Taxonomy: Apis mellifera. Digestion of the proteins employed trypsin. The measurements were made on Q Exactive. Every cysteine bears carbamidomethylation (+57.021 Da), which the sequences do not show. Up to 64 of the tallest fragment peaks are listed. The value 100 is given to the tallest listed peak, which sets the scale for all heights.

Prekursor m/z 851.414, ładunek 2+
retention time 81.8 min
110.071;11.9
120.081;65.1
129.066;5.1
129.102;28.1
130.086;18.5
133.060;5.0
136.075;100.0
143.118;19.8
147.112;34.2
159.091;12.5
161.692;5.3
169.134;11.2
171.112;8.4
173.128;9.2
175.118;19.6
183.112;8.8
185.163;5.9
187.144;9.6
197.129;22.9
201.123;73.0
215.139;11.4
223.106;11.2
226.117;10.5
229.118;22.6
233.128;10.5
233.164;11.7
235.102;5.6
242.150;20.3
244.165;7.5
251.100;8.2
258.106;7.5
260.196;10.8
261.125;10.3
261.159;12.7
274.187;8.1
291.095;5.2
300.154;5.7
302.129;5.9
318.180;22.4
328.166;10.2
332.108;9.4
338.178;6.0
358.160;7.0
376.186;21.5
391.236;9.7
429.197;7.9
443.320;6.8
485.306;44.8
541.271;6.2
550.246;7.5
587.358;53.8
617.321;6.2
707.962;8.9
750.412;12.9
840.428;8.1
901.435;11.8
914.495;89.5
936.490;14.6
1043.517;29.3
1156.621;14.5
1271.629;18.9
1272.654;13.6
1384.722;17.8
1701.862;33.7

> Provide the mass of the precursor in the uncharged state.
Evaluating 2 × (m/z − 1.00728) gives 1700.813 Da.

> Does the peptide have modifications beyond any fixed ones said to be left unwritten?
Negative.

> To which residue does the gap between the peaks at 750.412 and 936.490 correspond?
That is a gap of 186.078, so it matches tryptophan (W) (residue mass 186.079).

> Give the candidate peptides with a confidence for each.
IDYSSAEWYPVMLK, probability 99%

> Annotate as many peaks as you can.
129.102 y1-H2O | 130.086 y1-NH3 | 136.075 Y immonium | 147.112 y1 | 159.091 W immonium | 201.123 a2 | 229.118 b2 | 260.196 y2 | 328.166 internal-PVM | 391.236 y3 | 587.358 y5 | 750.412 y6 | 936.490 y7
Probable co-eluting peptide: AVFIDLEPTVVDEVR/2 at m/z 851.46, with 171.112 b2 | 175.118 y1 | 274.187 y2 | 318.180 b3 | 617.321 y5 | 914.495 y8 | 1156.621 y10 | 1384.722 y12